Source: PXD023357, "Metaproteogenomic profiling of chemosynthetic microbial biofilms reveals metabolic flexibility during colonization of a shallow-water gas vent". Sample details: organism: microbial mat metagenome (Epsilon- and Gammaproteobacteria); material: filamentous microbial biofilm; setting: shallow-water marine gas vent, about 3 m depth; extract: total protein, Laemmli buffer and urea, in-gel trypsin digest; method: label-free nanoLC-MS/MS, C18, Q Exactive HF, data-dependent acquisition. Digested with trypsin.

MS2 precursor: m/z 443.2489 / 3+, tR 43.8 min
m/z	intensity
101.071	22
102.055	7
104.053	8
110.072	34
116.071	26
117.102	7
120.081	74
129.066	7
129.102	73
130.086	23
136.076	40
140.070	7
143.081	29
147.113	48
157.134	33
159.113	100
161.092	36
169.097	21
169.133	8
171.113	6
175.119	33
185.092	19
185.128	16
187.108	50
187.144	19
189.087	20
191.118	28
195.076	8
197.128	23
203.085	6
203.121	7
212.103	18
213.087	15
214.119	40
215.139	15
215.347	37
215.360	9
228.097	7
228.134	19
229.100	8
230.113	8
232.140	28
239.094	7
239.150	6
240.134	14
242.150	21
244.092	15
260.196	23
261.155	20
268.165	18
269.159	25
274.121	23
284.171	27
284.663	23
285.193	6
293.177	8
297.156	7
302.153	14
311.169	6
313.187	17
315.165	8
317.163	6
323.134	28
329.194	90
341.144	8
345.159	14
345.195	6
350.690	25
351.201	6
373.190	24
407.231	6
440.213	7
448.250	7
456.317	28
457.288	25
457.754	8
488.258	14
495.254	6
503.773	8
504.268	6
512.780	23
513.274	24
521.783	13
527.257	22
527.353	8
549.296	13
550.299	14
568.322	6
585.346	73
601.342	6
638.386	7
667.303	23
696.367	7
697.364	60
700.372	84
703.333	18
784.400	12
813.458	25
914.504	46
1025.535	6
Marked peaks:
ion	m/z
y1 +R	175.12
y2 +G	232.14
y3 +P	329.19
y4 +K	457.29
y5 +Q	585.35
y5²⁺	293.18
y6 +N(deam)	700.37
y6²⁺	350.69
y7 +L	813.46
y7²⁺	407.23
y8 +T	914.50
y8²⁺	457.75
y9²⁺ +Q	521.78
b2 +VS	187.11
y5-NH3	568.32
y5-NH3²⁺	284.66
y9-NH3	1025.54
y9-H2O²⁺	512.78
y9-NH3²⁺	513.27
b2-H2O	169.10
b3-H2O	268.17
a2	159.11
internal-SVQ-H2O	297.16
internal-SVQ	315.17
imm Q	101.07
Top hit: VSVQTLN(deam)QKPGR
P(correct): 99%
Modified residues: deamidation on N7; Elemental formula: C56H98N18O19; Explained intensity: 36%; Cleavages seen: 10 of 11; Observed mass: 1326.725 Da